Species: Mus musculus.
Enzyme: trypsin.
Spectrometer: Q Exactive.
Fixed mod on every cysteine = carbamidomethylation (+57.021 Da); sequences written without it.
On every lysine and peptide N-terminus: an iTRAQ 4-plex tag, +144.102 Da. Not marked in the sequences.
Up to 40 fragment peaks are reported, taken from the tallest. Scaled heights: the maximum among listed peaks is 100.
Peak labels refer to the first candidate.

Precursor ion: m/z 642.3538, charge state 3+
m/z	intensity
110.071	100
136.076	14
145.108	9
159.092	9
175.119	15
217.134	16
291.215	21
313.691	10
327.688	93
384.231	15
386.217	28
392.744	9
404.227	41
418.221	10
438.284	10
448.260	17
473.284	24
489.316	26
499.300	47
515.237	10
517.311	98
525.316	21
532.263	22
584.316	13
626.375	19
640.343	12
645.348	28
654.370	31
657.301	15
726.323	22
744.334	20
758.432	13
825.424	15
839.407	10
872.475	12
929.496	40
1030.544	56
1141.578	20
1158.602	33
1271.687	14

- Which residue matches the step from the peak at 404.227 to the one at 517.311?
  For a gap of 113.084, the match is leucine or isoleucine (L/I), with residue mass 113.084.

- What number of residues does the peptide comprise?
  It has 16 residues.

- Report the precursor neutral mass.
  The calculation (m/z − 1.00728) × 3 returns 1924.040 Da.

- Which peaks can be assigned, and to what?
  - 175.119: y1
- 418.221: y3
- 532.263: y4
- 645.348: y5
- 758.432: y6
- 872.475: y7
- 929.496: y8
- 1030.544: y9
- 1158.602: y10
- 1271.687: y11
- 404.227: b3
- 517.311: b4
- 654.370: b5
- 327.688: b5^2+
- 384.231: b6^2+
- 448.260: b7^2+
- 584.316: b10^2+
- 515.237: y4-NH3
- 1141.578: y10-NH3
- 386.217: b3-H2O
- 499.300: b4-H2O
- 489.316: a4
- 626.375: a5
- 110.071: H immonium
- 159.092: W immonium
- 145.108: whole tag

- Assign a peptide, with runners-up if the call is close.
  ASTLHLQTGNLLNWGR
Confidence in the match: 99%

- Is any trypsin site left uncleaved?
  Count: 0.

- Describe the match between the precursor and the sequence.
  The m/z calculates to 642.3540, so the error is -0.3 ppm.

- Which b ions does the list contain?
  b3, b4, b5, b6, b7 and b10.

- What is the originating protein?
  Glutamate--cysteine ligase regulatory subunit (Gclm, O09172), residues 15 to 30.